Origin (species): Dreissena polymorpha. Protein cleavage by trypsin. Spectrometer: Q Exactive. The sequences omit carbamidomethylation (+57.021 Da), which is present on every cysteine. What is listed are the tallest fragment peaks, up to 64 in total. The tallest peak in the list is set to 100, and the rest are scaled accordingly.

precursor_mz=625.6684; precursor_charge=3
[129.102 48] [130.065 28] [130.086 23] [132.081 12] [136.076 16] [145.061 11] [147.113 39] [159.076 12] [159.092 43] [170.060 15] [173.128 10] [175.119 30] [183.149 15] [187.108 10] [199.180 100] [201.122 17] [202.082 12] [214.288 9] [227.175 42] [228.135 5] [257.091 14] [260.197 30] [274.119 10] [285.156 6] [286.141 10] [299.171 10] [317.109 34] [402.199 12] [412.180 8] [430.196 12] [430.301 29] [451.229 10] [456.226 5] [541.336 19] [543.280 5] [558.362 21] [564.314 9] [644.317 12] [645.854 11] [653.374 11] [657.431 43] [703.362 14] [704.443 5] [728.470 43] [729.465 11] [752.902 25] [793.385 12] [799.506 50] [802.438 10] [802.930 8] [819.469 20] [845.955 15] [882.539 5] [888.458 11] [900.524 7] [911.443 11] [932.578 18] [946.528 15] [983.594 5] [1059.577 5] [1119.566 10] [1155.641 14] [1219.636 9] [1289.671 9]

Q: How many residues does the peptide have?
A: Length: 19 residues.

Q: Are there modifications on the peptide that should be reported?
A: Yes, list oxidation on M11.

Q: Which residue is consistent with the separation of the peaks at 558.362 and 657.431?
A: The residue mass of valine (V) is 99.068, which matches the gap of 99.069.

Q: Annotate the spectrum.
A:
147.113  y_1+ +K
260.197  y_2+ +L
430.301  y_4+ +GL
558.362  y_5+ +Q
657.431  y_6+ +V
728.470  y_7+ +A
799.506  y_8+ +A
1219.636  y_12+
227.175  b_2+ +LL
543.280  b_6+
129.102  y_1-H2O+
130.086  y_1-NH3+
541.336  y_5-NH3+
882.539  y_9-CH4SO+
983.594  y_10-CH4SO+
1155.641  y_12-CH4SO+
911.443  b_10-H2O+
199.180  a_2+
145.061  internal-SG
173.128  internal-LS-CO
201.122  internal-LS
202.082  internal-SGG
228.135  internal-VQ
285.156  internal-VQG
286.141  internal-GDL
299.171  internal-AVQ
317.109  internal-SGGD

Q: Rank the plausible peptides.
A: LLSGGDLGDTM(ox)AAVQGLLK (0.99)

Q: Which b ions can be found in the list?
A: b2 and b6.